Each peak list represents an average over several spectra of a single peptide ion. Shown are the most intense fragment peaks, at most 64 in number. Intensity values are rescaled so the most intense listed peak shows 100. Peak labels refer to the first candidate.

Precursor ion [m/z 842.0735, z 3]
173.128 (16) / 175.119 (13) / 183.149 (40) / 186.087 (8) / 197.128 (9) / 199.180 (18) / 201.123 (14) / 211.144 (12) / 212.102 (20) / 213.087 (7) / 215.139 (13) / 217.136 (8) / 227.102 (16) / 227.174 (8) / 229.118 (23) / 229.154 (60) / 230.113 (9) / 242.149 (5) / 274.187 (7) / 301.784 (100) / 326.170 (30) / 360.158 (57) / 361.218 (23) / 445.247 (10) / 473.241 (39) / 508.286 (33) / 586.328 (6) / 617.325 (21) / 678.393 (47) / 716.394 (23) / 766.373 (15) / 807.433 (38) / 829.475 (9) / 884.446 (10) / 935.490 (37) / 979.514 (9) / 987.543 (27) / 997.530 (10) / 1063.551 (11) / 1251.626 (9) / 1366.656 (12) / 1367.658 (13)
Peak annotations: {"y1": 175.119, "int PI-CO": 183.149, "int II-CO": 199.180, "a2": 201.123, "int PI": 211.144, "int TQ-H2O": 212.102, "int II": 227.174, "b2": 229.118, "int TQ": 230.113, "y2": 274.187, "int PID": 326.170, "b3": 360.158, "y3": 361.218, "a4": 445.247, "b4": 473.241, "y4": 508.286, "b5": 586.328, "y6": 678.393, "y7": 807.433, "y8": 935.490, "y9": 1063.551, "y11": 1251.626, "y12": 1366.656, "y12 isotope": 1367.658}
Sequence: LDMIISDC[+57.0215]PIDSTQQEGLFSVR
Assignment confidence: firm
Elemental formula: C107H174N28O38S2; Matched intensity: 59%; Protein match: Transcriptional activator protein NhaR (nhaR, P0A9G2); Species: Escherichia coli; Order not shown by the fragments: L1-D2, S6-I10, S12-T13, G17-L18

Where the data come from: The biological source of the sample is Escherichia coli. The fragments were produced by HCD.